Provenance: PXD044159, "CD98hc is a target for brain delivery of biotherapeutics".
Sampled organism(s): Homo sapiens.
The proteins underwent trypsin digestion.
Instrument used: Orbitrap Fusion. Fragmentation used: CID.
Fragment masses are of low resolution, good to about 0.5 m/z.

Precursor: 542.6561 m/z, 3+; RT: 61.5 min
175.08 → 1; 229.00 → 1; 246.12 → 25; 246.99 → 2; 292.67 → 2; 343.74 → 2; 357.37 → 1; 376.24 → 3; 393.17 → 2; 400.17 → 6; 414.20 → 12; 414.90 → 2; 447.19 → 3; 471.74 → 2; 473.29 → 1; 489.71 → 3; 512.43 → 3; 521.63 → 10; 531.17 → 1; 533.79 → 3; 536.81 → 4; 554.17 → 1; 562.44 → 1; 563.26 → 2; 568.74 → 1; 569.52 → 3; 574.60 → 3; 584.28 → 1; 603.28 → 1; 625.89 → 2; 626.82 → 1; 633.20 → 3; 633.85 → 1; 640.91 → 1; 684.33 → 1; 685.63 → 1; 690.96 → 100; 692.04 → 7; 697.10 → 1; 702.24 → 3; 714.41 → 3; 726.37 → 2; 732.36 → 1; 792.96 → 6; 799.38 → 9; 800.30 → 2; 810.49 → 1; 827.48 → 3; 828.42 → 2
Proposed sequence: [TMT6plex]-RTNIIPVIEDAR (0.65); [TMT6plex]-RTNIIPVLEDAR (0.30)
The sequence fits with Ile and with Leu.
Observed mass: 1624.946 Da
Fragment assignments, taking the likeliest candidate:
246.12  y2 +AR
702.24  y6
799.38  y7 +P
400.17  y7++
714.41  b4
827.48  b5 +I
414.20  b5++
512.43  b7++ +PV
690.96  b10++ +IED
726.37  b11++ +A
800.30  y7 isotope
828.42  b5 isotope